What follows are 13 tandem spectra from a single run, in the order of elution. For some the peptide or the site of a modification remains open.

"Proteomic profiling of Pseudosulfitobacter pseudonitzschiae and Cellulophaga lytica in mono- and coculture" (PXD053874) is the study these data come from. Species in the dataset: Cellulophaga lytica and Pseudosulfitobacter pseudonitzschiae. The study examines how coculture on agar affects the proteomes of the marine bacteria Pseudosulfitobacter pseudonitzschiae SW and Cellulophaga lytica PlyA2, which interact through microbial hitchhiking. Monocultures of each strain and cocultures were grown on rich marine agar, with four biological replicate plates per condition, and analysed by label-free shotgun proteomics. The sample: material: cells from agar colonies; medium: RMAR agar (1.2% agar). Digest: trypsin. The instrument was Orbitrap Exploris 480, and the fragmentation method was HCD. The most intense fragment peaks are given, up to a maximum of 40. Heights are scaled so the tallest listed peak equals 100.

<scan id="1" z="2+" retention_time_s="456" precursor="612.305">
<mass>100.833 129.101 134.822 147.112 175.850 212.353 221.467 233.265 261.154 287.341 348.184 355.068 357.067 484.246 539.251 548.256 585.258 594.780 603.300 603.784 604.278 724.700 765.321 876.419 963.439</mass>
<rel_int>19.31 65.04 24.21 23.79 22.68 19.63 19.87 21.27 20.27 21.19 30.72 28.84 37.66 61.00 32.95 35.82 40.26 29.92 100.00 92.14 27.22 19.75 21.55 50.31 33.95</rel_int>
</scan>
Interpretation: RPSEDYKSNK 70% or something unlisted 30%
Fragment ions:
* 147.112 = y(1)
* 261.154 = y(2)
* 348.184 = y(3)
* 585.258 = b(5)
* 876.419 = b(7)
* 963.439 = b(8)
* 539.251 = b(9)²⁺
* 129.101 = y(1)-H2O
* 603.300 = precursor-H2O²⁺
* 603.784 = precursor-NH3²⁺

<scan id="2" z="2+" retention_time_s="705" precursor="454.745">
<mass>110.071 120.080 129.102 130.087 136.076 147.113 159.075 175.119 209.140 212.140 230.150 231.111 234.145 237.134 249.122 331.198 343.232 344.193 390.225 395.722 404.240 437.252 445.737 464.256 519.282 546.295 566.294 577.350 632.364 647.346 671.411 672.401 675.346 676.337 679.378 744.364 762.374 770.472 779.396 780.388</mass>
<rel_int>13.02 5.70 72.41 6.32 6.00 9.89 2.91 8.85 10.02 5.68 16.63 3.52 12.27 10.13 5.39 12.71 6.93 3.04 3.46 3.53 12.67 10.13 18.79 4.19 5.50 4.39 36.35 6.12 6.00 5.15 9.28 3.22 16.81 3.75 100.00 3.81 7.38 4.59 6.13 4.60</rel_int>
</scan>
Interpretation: KNFSIGDK 65% or something unlisted 35%
Fragment ions:
* 147.113 = y(1)
* 519.282 = y(5)
* 780.388 = y(7)
* 647.346 = b(6)
* 762.374 = b(7)
* 129.102 = y(1)-H2O
* 130.087 = y(1)-NH3
* 744.364 = b(7)-H2O
* 445.737 = precursor-H2O²⁺
* 120.080 = imm F
Further peaks fit a co-eluting peptide: TKIEYVR [z=2] - y(1) 175.119, b(2) 230.150, b(3) 343.232, y(3) 437.252, y(4) 566.294, y(5) 679.378

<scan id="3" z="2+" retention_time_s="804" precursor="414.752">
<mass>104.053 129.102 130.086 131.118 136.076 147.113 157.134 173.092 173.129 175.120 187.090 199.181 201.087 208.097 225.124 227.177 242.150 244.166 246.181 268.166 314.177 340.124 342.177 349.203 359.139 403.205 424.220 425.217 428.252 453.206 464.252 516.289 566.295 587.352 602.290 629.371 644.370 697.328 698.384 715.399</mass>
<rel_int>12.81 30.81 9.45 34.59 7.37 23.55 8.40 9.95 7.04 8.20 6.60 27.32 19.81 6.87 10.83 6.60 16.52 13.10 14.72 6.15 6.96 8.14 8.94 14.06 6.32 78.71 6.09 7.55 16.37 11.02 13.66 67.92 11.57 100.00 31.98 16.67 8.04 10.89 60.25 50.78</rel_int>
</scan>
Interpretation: LQGNGLVK 85% or something unlisted 15%
Modified residues: none
Chemical formula: C36H65N11O11
Calculated mass: 827.4865 Da
Source protein: 3,4-dihydroxy-2-butanone 4-phosphate synthase (ribB, F0RDB2)
Position in protein: 316-323
Order not shown by the fragments: L1-Q2, G3-L6
Fragment ions:
* 147.113 = y(1)
* 246.181 = y(2)
* 587.352 = y(6)
* 242.150 = b(2)
* 129.102 = y(1)-H2O
* 130.086 = y(1)-NH3
* 698.384 = y(7)-NH3
* 225.124 = b(2)-NH3
* 453.206 = b(5)-NH3
* 566.295 = b(6)-NH3
* 342.177 = int(GNGL)

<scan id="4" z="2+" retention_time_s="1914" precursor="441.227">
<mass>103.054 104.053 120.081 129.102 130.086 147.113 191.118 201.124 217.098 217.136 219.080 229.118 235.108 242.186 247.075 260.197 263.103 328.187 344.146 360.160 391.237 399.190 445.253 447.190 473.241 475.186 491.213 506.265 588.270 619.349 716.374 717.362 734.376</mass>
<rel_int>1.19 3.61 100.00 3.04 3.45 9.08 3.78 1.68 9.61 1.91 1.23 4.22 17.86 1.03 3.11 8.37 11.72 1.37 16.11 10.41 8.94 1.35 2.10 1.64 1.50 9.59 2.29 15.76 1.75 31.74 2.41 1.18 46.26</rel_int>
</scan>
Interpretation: [+42.0106]-M[+15.9949]GILDFK 75% or something unlisted 25%
Fragment ions:
* 147.113 = y(1)
* 247.075 = b(2)
* 360.160 = b(3)
* 473.241 = b(4)
* 588.270 = b(5)
* 129.102 = y(1)-H2O
* 130.086 = y(1)-NH3
* 219.080 = a(2)
* 104.053 = imm M
* 120.081 = imm F

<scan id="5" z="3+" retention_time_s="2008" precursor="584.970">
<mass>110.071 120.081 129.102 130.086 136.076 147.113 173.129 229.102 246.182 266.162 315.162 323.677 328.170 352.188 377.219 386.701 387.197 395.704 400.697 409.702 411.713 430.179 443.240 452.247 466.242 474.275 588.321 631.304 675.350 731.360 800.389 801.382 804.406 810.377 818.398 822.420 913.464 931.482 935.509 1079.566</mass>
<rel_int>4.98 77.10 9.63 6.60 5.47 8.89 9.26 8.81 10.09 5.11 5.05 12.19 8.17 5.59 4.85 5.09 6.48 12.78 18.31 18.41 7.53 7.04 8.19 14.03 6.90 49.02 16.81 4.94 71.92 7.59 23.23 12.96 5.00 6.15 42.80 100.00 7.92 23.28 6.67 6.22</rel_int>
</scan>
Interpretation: unassigned

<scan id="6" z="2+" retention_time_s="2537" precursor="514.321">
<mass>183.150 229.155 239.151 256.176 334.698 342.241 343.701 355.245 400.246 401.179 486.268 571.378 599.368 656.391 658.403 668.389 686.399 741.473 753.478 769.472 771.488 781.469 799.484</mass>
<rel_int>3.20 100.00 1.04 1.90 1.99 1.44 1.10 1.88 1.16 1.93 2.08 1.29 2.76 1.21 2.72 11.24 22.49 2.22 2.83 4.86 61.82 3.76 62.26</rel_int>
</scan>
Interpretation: no confident match

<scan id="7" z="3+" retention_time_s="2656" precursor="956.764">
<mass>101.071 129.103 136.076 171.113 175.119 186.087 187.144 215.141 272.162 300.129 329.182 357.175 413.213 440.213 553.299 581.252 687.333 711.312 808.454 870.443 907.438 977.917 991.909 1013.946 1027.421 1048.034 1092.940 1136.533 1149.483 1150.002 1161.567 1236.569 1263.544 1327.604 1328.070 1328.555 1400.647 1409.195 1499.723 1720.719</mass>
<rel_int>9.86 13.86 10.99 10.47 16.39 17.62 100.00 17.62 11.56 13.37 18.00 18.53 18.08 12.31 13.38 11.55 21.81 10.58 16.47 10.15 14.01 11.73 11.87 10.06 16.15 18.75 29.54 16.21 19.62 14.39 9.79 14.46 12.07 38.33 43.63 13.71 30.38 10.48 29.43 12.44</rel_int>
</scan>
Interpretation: unknown

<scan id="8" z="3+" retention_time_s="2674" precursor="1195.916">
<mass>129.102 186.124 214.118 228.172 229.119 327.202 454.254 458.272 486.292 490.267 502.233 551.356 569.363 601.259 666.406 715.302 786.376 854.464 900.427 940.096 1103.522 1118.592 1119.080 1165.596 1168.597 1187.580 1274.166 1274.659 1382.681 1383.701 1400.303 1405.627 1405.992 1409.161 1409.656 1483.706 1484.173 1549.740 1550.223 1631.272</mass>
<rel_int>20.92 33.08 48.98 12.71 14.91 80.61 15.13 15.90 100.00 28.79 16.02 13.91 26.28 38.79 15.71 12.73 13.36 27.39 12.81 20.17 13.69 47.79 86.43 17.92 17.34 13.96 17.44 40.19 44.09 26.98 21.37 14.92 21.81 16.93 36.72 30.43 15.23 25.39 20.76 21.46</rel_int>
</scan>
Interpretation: NVLYMGDDMPDVPPMKLVGMPTC[+71.0371]PQDAIPEIK 60% or something unlisted 40%
Fragment ions:
* 486.292 = y(4)
* 1382.681 = y(12)
* 1118.592 = y(20)²⁺
* 1274.166 = y(23)²⁺
* 214.118 = b(2)
* 327.202 = b(3)
* 490.267 = b(4)
* 129.102 = y(1)-H2O
* 186.124 = a(2)
* 1274.659 = y(23)²⁺ 13C

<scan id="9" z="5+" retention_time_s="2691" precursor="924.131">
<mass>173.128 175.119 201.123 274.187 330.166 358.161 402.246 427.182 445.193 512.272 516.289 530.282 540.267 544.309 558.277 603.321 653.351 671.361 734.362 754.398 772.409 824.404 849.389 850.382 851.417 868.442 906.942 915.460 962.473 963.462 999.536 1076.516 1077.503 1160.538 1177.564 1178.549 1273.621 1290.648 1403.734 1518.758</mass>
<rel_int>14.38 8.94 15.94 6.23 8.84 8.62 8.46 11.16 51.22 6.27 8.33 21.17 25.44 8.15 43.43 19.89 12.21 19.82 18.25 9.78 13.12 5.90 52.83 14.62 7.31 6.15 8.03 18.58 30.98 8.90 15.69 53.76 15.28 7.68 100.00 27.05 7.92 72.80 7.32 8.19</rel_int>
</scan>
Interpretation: no reliable match

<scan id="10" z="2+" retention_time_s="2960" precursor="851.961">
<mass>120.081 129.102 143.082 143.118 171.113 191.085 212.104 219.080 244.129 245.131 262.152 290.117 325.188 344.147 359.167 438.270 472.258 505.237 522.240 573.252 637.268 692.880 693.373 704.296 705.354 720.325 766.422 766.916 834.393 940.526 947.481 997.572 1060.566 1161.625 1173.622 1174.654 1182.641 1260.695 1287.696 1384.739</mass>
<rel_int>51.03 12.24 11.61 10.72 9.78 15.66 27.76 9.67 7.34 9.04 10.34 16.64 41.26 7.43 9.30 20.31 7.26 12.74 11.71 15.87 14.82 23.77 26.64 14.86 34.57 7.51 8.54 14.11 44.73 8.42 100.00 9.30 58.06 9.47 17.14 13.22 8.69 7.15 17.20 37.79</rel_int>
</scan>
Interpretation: not identified

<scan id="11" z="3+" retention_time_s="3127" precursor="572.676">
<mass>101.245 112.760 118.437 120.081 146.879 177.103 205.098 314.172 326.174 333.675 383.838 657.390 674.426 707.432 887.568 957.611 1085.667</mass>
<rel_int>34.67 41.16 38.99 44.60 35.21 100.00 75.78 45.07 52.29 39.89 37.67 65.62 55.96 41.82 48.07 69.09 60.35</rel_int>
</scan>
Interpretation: GFVVDIQALVAALKSGK 90%
Modified residues: none
Chemical formula: C79H134N20O22
Calculated mass: 1714.9982 Da
Source protein: D-3-phosphoglycerate dehydrogenase (Celly_0320, F0RHP6)
Position in protein: 463-479
Order not shown by the fragments: G1-F2, D5-I6, A8-V10, A11-K17
Fragment ions:
* 674.426 = y(7)
* 957.611 = y(10)
* 1085.667 = y(11)
* 657.390 = y(13)²⁺
* 205.098 = b(2)
* 177.103 = a(2)
* 314.172 = int(VVD)
* 120.081 = imm F

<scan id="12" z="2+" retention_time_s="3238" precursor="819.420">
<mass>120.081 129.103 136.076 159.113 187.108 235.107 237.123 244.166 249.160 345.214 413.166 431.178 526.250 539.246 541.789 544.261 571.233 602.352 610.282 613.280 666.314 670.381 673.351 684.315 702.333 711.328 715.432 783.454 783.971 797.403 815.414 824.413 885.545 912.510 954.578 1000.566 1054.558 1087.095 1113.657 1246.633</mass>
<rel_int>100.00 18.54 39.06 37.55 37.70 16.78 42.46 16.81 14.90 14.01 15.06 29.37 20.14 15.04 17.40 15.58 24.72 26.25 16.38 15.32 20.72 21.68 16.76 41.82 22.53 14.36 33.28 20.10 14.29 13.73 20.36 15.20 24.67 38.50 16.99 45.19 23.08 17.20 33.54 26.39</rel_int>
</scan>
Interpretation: not identified
Some peaks fit a peptide that may have been co-isolated: KVVDDIIEYGNVLDGILGISTPK [z=3] - y(2) 244.166, y(3) 345.214, y(6) 602.352, b(6) 670.381, y(7) 715.432, y(9) 885.545, y(10) 1000.566, y(11) 1113.657, b(11) 1246.633

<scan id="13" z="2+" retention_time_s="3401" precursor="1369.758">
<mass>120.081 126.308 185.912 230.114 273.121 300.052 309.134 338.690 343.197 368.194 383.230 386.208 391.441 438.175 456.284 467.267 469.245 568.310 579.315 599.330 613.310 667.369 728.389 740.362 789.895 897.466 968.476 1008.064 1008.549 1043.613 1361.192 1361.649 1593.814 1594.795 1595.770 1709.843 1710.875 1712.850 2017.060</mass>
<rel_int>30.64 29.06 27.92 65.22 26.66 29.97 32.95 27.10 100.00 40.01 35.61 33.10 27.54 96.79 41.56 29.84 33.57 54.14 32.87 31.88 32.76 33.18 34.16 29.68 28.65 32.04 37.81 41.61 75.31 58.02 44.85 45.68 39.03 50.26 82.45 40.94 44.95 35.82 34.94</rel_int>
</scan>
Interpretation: TQLISSIANTYYNLLALDAQLAITK 60% or something unlisted 40%
Fragment ions:
* 1043.613 = y(10)
* 230.114 = b(2)
* 343.197 = b(3)
* 456.284 = b(4)
* 613.310 = b(6)-NH3